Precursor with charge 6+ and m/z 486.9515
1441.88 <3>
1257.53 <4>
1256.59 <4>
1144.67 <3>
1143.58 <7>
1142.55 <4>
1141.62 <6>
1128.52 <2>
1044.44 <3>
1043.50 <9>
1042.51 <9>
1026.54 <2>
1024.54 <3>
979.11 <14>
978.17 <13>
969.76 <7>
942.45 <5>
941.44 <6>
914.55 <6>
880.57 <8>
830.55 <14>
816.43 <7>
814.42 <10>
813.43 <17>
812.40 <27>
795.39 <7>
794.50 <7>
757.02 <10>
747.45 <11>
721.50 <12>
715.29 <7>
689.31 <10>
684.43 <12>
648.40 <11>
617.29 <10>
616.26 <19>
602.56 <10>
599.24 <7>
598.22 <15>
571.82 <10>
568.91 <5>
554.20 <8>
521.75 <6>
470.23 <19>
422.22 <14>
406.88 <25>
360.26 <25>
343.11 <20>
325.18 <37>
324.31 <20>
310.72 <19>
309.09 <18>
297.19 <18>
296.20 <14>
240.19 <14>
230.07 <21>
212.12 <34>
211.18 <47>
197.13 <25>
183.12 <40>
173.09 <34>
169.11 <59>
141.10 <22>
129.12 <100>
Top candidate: AASIPAPLIKPVVFAGKDVTEPVKGFHK (99%)
Molecular formula: C138H222N34O35 | Monoisotopic mass: 2915.6637 Da | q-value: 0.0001 | Observed mass: 2915.665 Da | Order taken from the database: A1-S3, P5-K10, P11-V13, G16-K17, D18-V19, K24-K28
Fragment ions: 616.26 y5 | 715.29 y6 | 812.40 y7 | 406.88 y7++ | 941.44 y8 | 1042.51 y9 | 521.75 y9++ | 1256.59 y11 | 1441.88 y13 | 757.02 y14++ | 830.55 y15++ | 978.17 y18++ | 230.07 b3 | 343.11 b4 | 129.12 y1-H2O | 470.23 y4-H2O | 598.22 y5-H2O | 794.50 y7-H2O | 1024.54 y9-H2O | 325.18 b4-H2O | 422.22 b5-H2O | 816.43 b9-H2O | 721.50 b8 or y13++ | 813.43 y7 13C

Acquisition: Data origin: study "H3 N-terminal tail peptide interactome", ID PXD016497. The biological material was derived from Xenopus laevis. Proteolysis: trypsin. The fragmentation method was HCD, and the measurements were made on Orbitrap Fusion. Expect fragment mass errors of up to 0.5 m/z.